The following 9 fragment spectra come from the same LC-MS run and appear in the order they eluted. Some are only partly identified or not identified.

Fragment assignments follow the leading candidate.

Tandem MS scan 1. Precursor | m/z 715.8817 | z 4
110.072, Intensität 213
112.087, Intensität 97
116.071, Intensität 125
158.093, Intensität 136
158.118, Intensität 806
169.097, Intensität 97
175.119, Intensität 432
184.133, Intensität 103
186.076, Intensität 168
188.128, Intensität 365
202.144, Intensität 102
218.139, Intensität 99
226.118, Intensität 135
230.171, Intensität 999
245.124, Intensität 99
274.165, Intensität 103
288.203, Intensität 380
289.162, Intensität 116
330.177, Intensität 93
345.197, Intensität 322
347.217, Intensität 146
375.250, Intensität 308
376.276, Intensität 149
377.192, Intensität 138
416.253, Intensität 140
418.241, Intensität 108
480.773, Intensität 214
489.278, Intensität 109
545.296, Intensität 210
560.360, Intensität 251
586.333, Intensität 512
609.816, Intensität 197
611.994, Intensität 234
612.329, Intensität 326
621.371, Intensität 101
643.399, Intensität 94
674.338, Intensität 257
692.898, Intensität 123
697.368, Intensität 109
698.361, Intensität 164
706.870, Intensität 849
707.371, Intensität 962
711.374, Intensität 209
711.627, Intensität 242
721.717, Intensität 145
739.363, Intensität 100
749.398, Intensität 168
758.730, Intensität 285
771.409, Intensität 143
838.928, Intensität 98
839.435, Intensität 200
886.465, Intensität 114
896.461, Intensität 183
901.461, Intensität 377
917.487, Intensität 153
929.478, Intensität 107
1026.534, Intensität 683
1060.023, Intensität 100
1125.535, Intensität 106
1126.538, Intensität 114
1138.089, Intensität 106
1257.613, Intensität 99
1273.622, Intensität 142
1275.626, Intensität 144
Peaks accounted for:
y1 +R: 175.119
y4 +GVS: 418.241
y5 +A: 489.278
y6 +P: 586.333
y8 +GQ: 771.409
y10 +GT: 929.478
y11 +P: 1026.534
b1 +[TMT6plex]-D: 345.197
b3^2+ +K[TMT6plex]E: 416.253
b4^2+ +E: 480.773
b5^2+ +E: 545.296
b6^2+ +E: 609.816
b7^2+ +E: 674.338
b9^2+ +EK[TMT6plex]: 917.487
b9^3+: 611.994
b14^3+: 758.730
y1-17: 158.093
y2-17: 245.124
y7-17: 697.368
p-17^4+: 711.374
int(PAG): 226.118
imm. R-17: 112.087
whole tag: 230.171
b9^3+ iso1: 612.329
p-17^4+ iso1: 711.627
Proposed sequence: [TMT6plex]-DK[TMT6plex]EEEEEEK[TMT6plex]PGTGQPAGVSR as its M+1 isotope, probability 99%
Monoisotopic mass: 2858.4866 Da
Explained intensity: 44%
From protein: Beta-gamma crystallin domain containing 3 (Crybg3, A0A338P6N4)
Residues: 27-46

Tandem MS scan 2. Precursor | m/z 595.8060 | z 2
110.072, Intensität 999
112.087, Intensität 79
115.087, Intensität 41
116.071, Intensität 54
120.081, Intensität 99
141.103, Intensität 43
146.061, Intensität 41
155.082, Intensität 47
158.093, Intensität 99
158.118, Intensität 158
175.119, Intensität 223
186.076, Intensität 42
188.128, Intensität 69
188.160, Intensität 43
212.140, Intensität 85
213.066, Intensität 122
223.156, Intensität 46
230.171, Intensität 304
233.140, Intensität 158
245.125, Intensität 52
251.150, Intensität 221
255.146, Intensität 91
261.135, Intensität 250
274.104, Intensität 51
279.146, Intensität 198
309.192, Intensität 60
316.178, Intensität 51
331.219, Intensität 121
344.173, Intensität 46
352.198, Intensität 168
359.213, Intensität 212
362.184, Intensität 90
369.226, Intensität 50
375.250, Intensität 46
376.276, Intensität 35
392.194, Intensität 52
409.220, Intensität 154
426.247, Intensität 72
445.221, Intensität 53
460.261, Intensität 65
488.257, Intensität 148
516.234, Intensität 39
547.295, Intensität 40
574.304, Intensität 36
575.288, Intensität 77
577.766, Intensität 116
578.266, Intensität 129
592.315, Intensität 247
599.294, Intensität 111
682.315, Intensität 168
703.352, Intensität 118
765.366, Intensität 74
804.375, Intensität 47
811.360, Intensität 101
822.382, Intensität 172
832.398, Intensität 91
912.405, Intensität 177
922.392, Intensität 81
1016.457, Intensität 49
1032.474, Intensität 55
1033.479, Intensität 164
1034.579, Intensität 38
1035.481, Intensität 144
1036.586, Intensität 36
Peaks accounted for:
y1 +R: 175.119
y3 +PP: 369.226
y4 +G: 426.247
y6 +SW[Trp->Kynurenin]: 703.352
y7 +E: 832.398
b1 +[TMT6plex]-E: 359.213
b2 +E: 488.257
b3 +S: 575.288
b4 +W[Trp->Kynurenin]: 765.366
b5 +G: 822.382
y1-17: 158.093
y2-17: 255.146
y3-17: 352.198
y4-17: 409.220
y5-17: 599.294
b5-18: 804.375
a1: 331.219
a2: 460.261
a3: 547.295
imm. R-17: 112.087
whole tag: 230.171
Proposed sequence: [TMT6plex]-EESW[Trp->Kynurenin]GPPR, probability 90%
Monoisotopic mass: 1189.5930 Da
Explained intensity: 34%
From protein: Eukaryotic translation initiation factor 3 subunit A (Eif3a, P23116)
Residues: 1147-1154

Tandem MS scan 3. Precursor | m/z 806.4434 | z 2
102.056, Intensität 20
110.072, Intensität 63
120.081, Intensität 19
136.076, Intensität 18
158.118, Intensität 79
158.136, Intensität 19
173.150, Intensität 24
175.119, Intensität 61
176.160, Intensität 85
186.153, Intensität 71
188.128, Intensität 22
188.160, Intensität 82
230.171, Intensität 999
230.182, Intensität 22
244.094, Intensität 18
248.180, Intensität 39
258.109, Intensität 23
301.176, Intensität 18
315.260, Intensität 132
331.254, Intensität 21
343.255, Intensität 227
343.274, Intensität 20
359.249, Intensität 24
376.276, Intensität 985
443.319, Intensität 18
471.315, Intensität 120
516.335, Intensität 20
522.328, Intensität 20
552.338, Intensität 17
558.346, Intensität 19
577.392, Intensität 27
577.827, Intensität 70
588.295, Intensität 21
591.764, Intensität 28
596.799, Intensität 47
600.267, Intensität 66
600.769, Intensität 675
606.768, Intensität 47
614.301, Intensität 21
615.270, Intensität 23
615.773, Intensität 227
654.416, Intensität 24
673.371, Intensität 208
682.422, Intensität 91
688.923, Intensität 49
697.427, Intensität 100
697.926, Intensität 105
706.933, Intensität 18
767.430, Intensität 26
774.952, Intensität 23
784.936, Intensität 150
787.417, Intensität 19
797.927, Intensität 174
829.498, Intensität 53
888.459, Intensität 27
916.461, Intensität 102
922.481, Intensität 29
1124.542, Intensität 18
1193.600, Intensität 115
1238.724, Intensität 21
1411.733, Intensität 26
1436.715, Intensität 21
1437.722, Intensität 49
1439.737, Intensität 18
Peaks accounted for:
y1 +K[TMT6plex]: 376.276
b1 +[TMT6plex]-L: 343.255
b2 +Q: 471.315
b3 +S: 558.346
b4 +D: 673.371
b5 +N: 787.417
b6 +E: 916.461
y1-17: 359.249
a1: 315.260
a2: 443.319
a6: 888.459
imm. E: 102.056
imm. Y: 136.076
whole tag: 230.171
Proposed sequence: [TMT6plex]-LQSDNEYRK[TMT6plex] as its M+1 isotope, probability 60%; [TMT6plex]-LQSDN[Deamidated]EYRK[TMT6plex], probability 30%
The 1 Da shift has two readings: isotope or deamidation.
From protein: Nebulin-related-anchoring protein (Nrap, Q80XB4)
Residues: 1580-1588

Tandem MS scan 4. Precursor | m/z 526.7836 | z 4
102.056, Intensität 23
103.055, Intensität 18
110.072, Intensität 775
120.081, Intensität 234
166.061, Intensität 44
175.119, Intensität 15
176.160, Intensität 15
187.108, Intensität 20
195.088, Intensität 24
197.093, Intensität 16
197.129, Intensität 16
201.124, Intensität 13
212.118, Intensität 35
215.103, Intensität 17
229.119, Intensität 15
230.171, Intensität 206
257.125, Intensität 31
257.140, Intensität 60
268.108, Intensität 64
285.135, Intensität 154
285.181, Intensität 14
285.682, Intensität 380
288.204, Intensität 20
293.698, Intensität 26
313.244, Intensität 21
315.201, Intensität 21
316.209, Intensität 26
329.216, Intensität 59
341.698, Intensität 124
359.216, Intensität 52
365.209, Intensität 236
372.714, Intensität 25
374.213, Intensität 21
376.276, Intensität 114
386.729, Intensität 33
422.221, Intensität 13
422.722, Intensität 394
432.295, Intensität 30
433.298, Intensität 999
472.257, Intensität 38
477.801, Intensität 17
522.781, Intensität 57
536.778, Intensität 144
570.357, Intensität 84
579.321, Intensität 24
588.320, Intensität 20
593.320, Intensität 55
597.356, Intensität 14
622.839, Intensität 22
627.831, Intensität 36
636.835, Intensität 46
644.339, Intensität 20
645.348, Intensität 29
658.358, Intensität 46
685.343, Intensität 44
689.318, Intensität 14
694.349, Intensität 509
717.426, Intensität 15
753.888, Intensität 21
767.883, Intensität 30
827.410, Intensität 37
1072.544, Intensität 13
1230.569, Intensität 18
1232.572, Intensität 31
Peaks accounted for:
y1 +K[TMT6plex]: 376.276
y2 +G: 433.298
y3 +H: 570.357
y3^2+: 285.682
y4 +F: 717.426
y4^2+: 359.216
b3^2+ +[TMT6plex]-RK[Succinyl]D: 365.209
b4^2+ +D: 422.722
b5^2+ +V: 472.257
b6 +E: 1072.544
b6^2+: 536.778
b7^2+ +L: 593.320
b8^2+ +S: 636.835
b9^2+ +D: 694.349
b10^2+ +F: 767.883
b2-17: 597.356
b4-17: 827.410
b8-18^2+: 627.831
b9-18^2+: 685.343
int(DV-28): 187.108
int(HG): 195.088
int(LS): 201.124
int(DV): 215.103
int(VE): 229.119
int(FH-28): 257.140
int(FH): 285.135
imm. E: 102.056
imm. H: 110.072
imm. F: 120.081
whole tag: 230.171
Proposed sequence: [TMT6plex]-RK[Succinyl]DDVELSDFHGK[TMT6plex], probability 80%; another sequence or form, probability 20%

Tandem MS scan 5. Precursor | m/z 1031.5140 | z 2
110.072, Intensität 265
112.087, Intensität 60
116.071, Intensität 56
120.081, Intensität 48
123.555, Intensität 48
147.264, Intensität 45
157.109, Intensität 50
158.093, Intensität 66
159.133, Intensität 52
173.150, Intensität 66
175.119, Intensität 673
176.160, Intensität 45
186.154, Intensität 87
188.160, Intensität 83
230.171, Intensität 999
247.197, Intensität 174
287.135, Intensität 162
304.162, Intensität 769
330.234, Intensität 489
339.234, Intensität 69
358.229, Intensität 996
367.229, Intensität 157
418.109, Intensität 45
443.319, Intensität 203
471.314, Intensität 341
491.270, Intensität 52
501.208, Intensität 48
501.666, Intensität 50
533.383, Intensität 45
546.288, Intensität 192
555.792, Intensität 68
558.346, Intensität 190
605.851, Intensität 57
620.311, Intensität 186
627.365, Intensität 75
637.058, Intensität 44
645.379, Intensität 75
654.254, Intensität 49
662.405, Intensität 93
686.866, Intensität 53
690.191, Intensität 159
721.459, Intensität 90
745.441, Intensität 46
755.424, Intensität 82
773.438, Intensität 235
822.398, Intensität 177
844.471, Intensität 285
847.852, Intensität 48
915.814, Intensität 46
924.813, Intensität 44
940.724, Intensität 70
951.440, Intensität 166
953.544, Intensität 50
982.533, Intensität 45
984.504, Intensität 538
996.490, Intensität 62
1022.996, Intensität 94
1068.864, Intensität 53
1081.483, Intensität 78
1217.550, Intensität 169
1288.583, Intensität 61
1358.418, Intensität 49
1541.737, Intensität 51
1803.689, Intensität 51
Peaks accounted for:
y1 +R: 175.119
y2 +E: 304.162
y4 +IE: 546.288
y6 +FE: 822.398
y7 +E: 951.440
y9 +HE: 1217.550
y10 +A: 1288.583
b1 +[TMT6plex]-Q: 358.229
b2 +L: 471.314
b3 +S: 558.346
b4 +S: 645.379
b5 +Q: 773.438
b6 +A: 844.471
b7^2+ +H: 491.270
b8^2+ +E: 555.792
b9^2+ +E: 620.311
y1-18: 157.109
y1-17: 158.093
y2-17: 287.135
b4-18: 627.365
b5-18: 755.424
a1: 330.234
a2: 443.319
a5: 745.441
imm. H: 110.072
imm. R-17: 112.087
imm. F: 120.081
whole tag: 230.171
Proposed sequence: [TMT6plex]-QLSSQAHEEFEIEER as its M+1 isotope, probability 99%
Monoisotopic mass: 2060.0014 Da
Explained intensity: 71%
From protein: Isoform 3 of Titin (Ttn, A2ASS6-3)
Residues: 4484-4498

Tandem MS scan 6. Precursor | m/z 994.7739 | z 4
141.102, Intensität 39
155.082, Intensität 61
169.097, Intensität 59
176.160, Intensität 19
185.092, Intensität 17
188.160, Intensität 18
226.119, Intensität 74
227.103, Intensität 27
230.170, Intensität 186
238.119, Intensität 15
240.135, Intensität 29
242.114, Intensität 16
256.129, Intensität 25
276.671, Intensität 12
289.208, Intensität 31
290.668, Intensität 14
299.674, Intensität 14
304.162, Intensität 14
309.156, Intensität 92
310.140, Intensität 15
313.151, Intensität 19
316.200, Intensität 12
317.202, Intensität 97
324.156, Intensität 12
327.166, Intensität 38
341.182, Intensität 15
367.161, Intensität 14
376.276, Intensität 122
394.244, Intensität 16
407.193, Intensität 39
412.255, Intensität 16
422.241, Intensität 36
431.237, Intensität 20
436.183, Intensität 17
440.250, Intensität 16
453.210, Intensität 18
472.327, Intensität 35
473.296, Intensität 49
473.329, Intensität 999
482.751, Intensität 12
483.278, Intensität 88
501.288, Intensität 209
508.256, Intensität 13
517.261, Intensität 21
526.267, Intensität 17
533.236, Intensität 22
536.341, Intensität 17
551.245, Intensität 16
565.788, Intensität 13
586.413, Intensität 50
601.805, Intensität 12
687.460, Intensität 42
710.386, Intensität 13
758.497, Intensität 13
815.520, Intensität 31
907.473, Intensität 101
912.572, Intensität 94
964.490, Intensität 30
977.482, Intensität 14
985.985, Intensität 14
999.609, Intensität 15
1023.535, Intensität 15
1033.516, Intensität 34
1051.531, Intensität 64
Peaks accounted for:
y1 +K[TMT6plex]: 376.276
y2 +P: 473.329
y3 +I: 586.413
y4 +T: 687.460
y5 +A: 758.497
y6 +G: 815.520
y7 +P: 912.572
y8 +S: 999.609
b1 +[TMT6plex]-S: 317.202
b3 +PS: 501.288
b7: 907.473
b8 +G: 964.490
b9 +S: 1051.531
b3-18: 483.278
b9-18: 1033.516
a1: 289.208
a3: 473.296
a9: 1023.535
int(PA-28): 141.102
int(PG): 155.082
int(PA): 169.097
int(PS): 185.092
int(PGA): 226.119
int(PE): 227.103
int(SPA-18): 238.119
int(PAA): 240.135
int(GSP): 242.114
int(SPA): 256.129
int(PPD): 310.140
int(GSPA): 313.151
int(PEP): 324.156
int(SPAA): 327.166
int(PAAT): 341.182
int(PPDG): 367.161
int(PPPD): 407.193
int(PGATI): 440.250
int(PPPDGS): 551.245
whole tag: 230.170
Proposed sequence: [TMT6plex]-SPSPPPDGSPAATPEIRVNHEPEPASGASPGATIPK[TMT6plex] as its M+2 isotope, probability 80%; [TMT6plex]-SPSPPPDGSPAATPEIRVN[Deamidated]HEPEPASGASPGATIPK[TMT6plex] as its M+1 isotope, probability 10%
The 1 Da shift has two readings: isotope or deamidation.
From protein: Myc box-dependent-interacting protein 1 (Bin1, O08539)
Residues: 296-331

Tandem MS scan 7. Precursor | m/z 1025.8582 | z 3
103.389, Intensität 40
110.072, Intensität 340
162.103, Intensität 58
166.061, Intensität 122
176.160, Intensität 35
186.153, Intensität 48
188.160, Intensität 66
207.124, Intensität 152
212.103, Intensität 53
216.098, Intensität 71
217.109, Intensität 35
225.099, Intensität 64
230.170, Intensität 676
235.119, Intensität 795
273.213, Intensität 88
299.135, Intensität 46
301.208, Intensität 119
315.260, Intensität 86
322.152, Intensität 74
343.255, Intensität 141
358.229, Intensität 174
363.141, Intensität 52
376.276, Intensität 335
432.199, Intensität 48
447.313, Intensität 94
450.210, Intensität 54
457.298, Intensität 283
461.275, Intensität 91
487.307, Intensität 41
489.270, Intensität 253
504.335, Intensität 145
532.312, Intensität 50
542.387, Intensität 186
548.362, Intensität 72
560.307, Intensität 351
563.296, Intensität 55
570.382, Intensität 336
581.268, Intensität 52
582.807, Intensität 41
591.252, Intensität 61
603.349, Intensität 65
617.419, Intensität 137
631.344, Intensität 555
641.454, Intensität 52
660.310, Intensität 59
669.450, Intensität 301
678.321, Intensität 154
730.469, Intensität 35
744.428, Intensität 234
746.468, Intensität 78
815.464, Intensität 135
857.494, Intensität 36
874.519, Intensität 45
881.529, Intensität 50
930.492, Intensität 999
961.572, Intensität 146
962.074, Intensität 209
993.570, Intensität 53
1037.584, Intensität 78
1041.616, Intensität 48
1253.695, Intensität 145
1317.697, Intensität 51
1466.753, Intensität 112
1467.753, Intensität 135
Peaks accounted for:
y1 +K[TMT6plex]: 376.276
y2 +Q: 504.335
y3 +L: 617.419
y4 +E: 746.468
y5 +Q: 874.519
y6 +Y: 1037.584
y10: 1466.753
b1 +[TMT6plex]-A: 301.208
b2 +G: 358.229
b3 +M: 489.270
b4 +A: 560.307
b5 +A: 631.344
b6 +I: 744.428
b7 +A: 815.464
b8 +D: 930.492
b10^2+ +PH: 582.807
y2-17: 487.307
y5-17: 857.494
a1: 273.213
a3: 461.275
a4: 532.312
a5: 603.349
int(PH-28): 207.124
int(PN): 212.103
int(SQ): 216.098
int(HS): 225.099
int(PH): 235.119
int(PNS): 299.135
int(PHS): 322.152
int(PHSQ): 450.210
int(PHSQL): 563.296
int(PHSQLD): 678.321
imm. H: 110.072
whole tag: 230.170
y10 iso1: 1467.753
Proposed sequence: [TMT6plex]-AGMAAIADPHSQLDPNSMYQELQK[TMT6plex] as its M+2 isotope, probability 98%
Monoisotopic mass: 3072.5414 Da
Explained intensity: 70%
From protein: Long-chain fatty acid transport protein 1 (Slc27a1, Q60714)
Residues: 551-574

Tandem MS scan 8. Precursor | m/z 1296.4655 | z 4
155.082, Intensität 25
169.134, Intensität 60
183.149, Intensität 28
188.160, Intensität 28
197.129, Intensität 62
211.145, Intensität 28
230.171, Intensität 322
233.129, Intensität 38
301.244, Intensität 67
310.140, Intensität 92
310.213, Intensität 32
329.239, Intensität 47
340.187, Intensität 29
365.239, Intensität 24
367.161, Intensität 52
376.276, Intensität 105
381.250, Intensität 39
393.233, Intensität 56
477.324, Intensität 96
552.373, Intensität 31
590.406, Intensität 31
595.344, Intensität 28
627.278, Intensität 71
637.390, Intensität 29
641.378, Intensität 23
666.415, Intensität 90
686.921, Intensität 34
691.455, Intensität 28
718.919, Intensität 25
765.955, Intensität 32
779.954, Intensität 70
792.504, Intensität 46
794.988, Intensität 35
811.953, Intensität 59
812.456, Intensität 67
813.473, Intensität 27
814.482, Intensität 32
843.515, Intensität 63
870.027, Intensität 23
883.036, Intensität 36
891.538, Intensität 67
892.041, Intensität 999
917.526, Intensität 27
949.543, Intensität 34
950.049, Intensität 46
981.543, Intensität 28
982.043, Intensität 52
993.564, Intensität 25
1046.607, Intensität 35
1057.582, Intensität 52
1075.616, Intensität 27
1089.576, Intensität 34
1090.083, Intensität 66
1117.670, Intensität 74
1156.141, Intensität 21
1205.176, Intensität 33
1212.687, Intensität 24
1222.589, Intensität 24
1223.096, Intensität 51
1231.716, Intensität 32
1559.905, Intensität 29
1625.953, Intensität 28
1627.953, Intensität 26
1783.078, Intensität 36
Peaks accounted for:
y1 +K[TMT6plex]: 376.276
y2 +T: 477.324
y3 +I: 590.406
y4 +T: 691.455
y5 +T: 792.504
y9: 1231.716
y10^2+ +K[TMT6plex]: 794.988
y11^2+ +P: 843.515
y12 +P: 1783.078
y12^2+: 892.041
y15^2+ +PPD: 1046.607
y18^2+ +PYG: 1205.176
b1 +[TMT6plex]-V: 329.239
b9^2+: 718.919
b11^2+ +GE: 811.953
b14^2+ +PLE: 981.543
b16^2+ +SE: 1089.576
y12-18^2+: 883.036
a1: 301.244
int(GP): 155.082
int(PV-28): 169.134
int(PL-28): 183.149
int(PV): 197.129
int(PL): 211.145
int(PPD): 310.140
int(PVL): 310.213
int(EPL): 340.187
int(GPPD): 367.161
int(PVLA): 381.250
int(PPK[TMT6plex]): 552.373
int(PVLAVD): 595.344
int(PYGPPD): 627.278
int(PPK[TMT6plex]N): 666.415
whole tag: 230.171
b11^2+ iso1: 812.456
b14^2+ iso1: 982.043
b16^2+ iso1: 1090.083
Proposed sequence: [TMT6plex]-VM[Oxidation]AVNK[TMT6plex]YGVGEPLESEPVLAVDPYGPPDPPK[TMT6plex]NPEVTTITK[TMT6plex] as its M+2 isotope, probability 90%
Monoisotopic mass: 5179.8178 Da
Explained intensity: 76%
From protein: Titin (Ttn, A2ASS6)
Residues: 23418-23457

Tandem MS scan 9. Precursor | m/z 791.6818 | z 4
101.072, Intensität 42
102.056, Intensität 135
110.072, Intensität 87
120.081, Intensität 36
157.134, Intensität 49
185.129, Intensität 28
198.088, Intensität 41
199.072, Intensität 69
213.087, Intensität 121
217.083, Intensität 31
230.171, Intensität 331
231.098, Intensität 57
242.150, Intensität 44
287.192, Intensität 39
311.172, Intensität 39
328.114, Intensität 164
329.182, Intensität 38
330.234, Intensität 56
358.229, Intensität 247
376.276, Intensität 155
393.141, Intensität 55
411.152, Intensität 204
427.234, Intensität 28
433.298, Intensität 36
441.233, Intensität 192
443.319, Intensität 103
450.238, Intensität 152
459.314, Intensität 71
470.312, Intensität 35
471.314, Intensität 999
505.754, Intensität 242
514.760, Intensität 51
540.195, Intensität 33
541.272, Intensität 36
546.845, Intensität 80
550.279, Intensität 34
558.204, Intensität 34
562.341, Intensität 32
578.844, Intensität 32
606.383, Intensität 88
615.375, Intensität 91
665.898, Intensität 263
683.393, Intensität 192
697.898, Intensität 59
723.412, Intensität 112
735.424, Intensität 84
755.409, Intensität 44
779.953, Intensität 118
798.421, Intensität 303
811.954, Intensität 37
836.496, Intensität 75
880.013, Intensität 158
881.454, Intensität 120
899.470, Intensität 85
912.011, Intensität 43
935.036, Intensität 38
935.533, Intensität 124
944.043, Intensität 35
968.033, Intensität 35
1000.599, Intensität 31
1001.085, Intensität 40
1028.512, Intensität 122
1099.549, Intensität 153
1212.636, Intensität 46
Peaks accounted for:
y1 +K[TMT6plex]: 376.276
y5^2+: 578.844
y7^2+ +TH: 697.898
y8^2+ +D: 755.409
y9^2+ +I: 811.954
y11^2+ +SL: 912.011
b1 +[TMT6plex]-G: 287.192
b2 +A: 358.229
b3 +L: 471.314
b5 +PD: 683.393
b6 +D: 798.421
b7 +T: 899.470
b8 +E: 1028.512
b9 +A: 1099.549
b10 +L: 1212.636
y2-64: 459.314
y3-64: 606.383
y4-64: 735.424
y5-64^2+: 546.845
y7-64^2+: 665.898
y8-64^2+: 723.412
y9-64^2+: 779.953
y11-64^2+: 880.013
b7-18: 881.454
a2: 330.234
a3: 443.319
int(AL-28): 157.134
int(AL): 185.129
int(DT-18): 199.072
int(PD): 213.087
int(DT): 217.083
int(TE): 231.098
int(LQ): 242.150
int(LQS-18): 311.172
int(PDD): 328.114
int(LQS): 329.182
int(PDDTE): 558.204
imm. Q: 101.072
imm. E: 102.056
imm. H: 110.072
imm. F: 120.081
whole tag: 230.171
Proposed sequence: [TMT6plex]-GALPDDTEALQSLIDTHK[TMT6plex]EFM[Oxidation]K[TMT6plex] as its M+1 isotope, probability 98%
Monoisotopic mass: 3161.6887 Da
Explained intensity: 76%
From protein: Microtubule-actin cross-linking factor 1, isoforms 6/7 (Macf1, Q69ZZ9)
Residues: 2713-2734

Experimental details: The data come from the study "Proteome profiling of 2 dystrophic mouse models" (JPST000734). Species sampled: Mus musculus. Sample conditions: strain: C57BL/6 background; material: tibialis anterior muscle; health: mixed: healthy and Duchenne muscular dystrophy models; time: 16 weeks of age; multiplexed genotypes: wild type, mdx, mdx52 (3 mice each); fraction: IEF fraction 43. Digestion: trypsin. The instrument in this experiment was Q Exactive; ions were fragmented by HCD.